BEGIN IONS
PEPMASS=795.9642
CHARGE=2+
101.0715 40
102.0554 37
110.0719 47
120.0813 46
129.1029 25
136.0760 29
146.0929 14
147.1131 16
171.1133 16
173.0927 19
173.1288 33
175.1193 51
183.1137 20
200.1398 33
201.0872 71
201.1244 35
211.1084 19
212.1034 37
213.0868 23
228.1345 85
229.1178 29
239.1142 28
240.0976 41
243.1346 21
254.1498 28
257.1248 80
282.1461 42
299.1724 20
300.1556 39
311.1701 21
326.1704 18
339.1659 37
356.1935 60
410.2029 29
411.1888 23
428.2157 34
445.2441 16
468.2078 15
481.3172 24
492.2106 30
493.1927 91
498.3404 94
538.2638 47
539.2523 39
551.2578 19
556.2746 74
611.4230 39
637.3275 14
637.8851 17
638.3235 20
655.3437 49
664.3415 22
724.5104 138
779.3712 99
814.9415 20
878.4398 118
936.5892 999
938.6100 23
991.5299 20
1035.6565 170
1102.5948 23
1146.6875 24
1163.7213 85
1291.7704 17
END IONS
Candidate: EAVQQVPDILPLLR (99%)
Mods: none; Calculated monoisotopic mass: 1589.9141 Da; Error: -0.2 ppm; Bond coverage: 9 of 13; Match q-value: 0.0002; Organism: Trypanosoma brucei; Measured neutral mass: 1589.914 Da; Order not shown by the fragments: E1-A2, P7-D8, P11-L13
Fragment ions: y_1 (175.1193), y_4 (498.3404), y_5 (611.4230), y_6 (724.5104), y_8 (936.5892), y_9 (1035.6565), y_10 (1163.7213), y_11 (1291.7704), b_2 (201.0872), b_3 (300.1556), b_4 (428.2157), b_5 (556.2746), b_6 (655.3437), y_4-NH3 (481.3172), y_10-NH3 (1146.6875), y_11-NH3²⁺ (637.8851), b_3-H2O (282.1461), b_4-H2O (410.2029), b_4-NH3 (411.1888), b_5-H2O (538.2638), b_5-NH3 (539.2523), b_6-H2O (637.3275), a_1 (102.0554), a_2 (173.0927), internal-AV (171.1133), internal-VQ-CO (200.1398), internal-DI-CO (201.1244), internal-PD (213.0868), internal-VQ (228.1345), internal-DI (229.1178), internal-QQ (257.1248), internal-AVQ (299.1724), internal-PDI (326.1704), internal-VQQ (356.1935), Q immonium (101.0715)

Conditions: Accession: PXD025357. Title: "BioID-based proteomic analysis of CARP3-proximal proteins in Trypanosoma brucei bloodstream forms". The biological source of the sample is Trypanosoma brucei. The sample: material: cells; time: bloodstream form. Digestion: trypsin. Which instrument? Q Exactive. Fragment peaks have been charge-reduced to 1+ wherever their charge could be determined.